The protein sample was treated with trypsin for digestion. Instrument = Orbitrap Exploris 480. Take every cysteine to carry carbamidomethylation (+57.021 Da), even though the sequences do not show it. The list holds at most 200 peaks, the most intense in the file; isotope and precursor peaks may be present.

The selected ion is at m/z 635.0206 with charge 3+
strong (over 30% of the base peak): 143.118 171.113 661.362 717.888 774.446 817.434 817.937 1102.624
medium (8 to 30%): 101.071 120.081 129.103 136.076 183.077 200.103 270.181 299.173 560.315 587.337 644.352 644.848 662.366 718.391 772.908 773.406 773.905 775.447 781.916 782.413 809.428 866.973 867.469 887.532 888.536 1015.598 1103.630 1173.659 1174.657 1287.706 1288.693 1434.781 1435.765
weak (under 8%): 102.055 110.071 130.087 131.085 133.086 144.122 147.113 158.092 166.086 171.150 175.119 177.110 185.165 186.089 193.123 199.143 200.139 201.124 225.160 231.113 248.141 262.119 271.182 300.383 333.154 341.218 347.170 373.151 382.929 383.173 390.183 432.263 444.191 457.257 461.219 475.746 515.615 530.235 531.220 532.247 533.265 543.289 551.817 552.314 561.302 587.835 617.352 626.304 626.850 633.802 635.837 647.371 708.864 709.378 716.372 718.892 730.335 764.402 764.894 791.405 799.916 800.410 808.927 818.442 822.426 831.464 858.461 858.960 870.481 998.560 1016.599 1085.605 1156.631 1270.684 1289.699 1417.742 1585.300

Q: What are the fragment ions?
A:
| m/z | ion |
|---|---|
| 101.071 | immonium Q |
| 102.055 | immonium E |
| 120.081 | immonium F |
| 129.103 | y1-H2O |
| 130.087 | y1-NH3 |
| 143.118 | a2 |
| 144.122 | a2 isotope |
| 147.113 | y1 |
| 158.092 | int NA-CO |
| 171.113 | b2 |
| 171.150 | int VV-CO |
| 186.089 | int NA |
| 199.143 | int VV |
| 200.103 | int AQ |
| 262.119 | int FN |
| 270.181 | b3 |
| 271.182 | b3 isotope |
| 299.173 | int VAQ |
| 333.154 | int FNA |
| 341.218 | b4 |
| 347.170 | int AQF |
| 432.263 | y3 |
| 543.289 | y4-NH3 |
| 551.817 | y9++ |
| 552.314 | y9++ isotope |
| 560.315 | y4 |
| 587.337 | y10++ |
| 587.835 | y10++ isotope |
| 644.352 | y11++ |
| 644.848 | y11++ isotope |
| 661.362 | y5 |
| 662.366 | y5 isotope |
| 709.378 | y12-NH3++ |
| 717.888 | y12++ |
| 718.391 | y12++ isotope |
| 718.892 | y12++ 2nd isotope |
| 772.908 | y13-H2O++ |
| 773.406 | y13-NH3++ |
| 773.905 | y13-NH3++ isotope |
| 774.446 | y6 |
| 775.447 | y6 isotope |
| 781.916 | y13++ |
| 782.413 | y13++ isotope |
| 808.927 | y14-NH3++ |
| 809.428 | y14-NH3++ isotope |
| 817.434 | y14++ |
| 817.937 | y14++ isotope |
| 818.442 | y14++ 2nd isotope |
| 858.461 | y15-NH3++ |
| 858.960 | y15-NH3++ isotope |
| 866.973 | y15++ |
| 867.469 | y15++ isotope |
| 887.532 | y7 |
| 888.536 | y7 isotope |
| 998.560 | y8-NH3 |
| 1015.598 | y8 |
| 1016.599 | y8 isotope |
| 1085.605 | y9-NH3 |
| 1102.624 | y9 |
| 1103.630 | y9 isotope |
| 1156.631 | y10-NH3 |
| 1173.659 | y10 |
| 1174.657 | y10 isotope |
| 1270.684 | y11-NH3 |
| 1287.706 | y11 |
| 1417.742 | y12-NH3 |
| 1434.781 | y12 |

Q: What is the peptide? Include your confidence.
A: {"AVVAQFNASQLITQREK": "99%"}

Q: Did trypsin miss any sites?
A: The missed-cleavage count is 1, with no cut after R15.

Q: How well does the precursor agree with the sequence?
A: theoretical_mz=635.0180; error=+4.0 ppm.

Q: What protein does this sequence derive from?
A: Prohibitin-2 (PHB2, P50085), residues 160 to 176.